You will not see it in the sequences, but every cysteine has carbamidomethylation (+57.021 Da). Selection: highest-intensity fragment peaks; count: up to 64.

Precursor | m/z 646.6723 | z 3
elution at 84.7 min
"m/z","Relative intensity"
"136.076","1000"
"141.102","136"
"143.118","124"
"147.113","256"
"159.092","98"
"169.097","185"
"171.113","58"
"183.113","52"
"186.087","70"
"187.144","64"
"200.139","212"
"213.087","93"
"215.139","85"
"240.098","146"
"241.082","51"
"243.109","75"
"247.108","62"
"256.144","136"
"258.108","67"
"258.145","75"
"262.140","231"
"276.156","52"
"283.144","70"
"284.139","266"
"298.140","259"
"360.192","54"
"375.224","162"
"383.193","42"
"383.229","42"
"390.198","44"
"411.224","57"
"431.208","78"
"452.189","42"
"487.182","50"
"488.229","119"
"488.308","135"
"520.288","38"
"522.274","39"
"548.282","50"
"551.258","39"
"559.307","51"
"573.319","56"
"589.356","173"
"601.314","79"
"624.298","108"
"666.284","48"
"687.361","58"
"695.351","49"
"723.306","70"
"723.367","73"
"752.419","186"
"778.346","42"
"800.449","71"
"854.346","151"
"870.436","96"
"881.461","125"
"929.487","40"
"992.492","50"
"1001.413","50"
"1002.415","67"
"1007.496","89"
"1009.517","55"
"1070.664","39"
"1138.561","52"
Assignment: AKPWFGIEQEYTLLDK
Probability: 99%
PTMs: none
Explained intensity: 62%
Bond coverage: 11 of 15
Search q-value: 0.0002
Marked peaks:
mz,ion
136.076,immonium Y
143.118,int(GI-CO)
147.113,y1
159.092,immonium W
171.113,int(GI)
183.113,b2-NH3
187.144,int(TL-CO)
200.139,b2
215.139,int(TL)
240.098,int(EQ-H2O)
256.144,int(PW-CO)
258.108,int(EQ)
262.140,y2
284.139,int(PW)
375.224,y3
431.208,int(PWF)
488.229,int(PWFG)
488.308,y4
589.356,y5
601.314,int(PWFGI)
687.361,b6
752.419,y6
800.449,b7
881.461,y7
929.487,b8
992.492,y8-NH3
1009.517,y8
1138.561,y9

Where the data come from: The digestion used trypsin. Run on Q Exactive.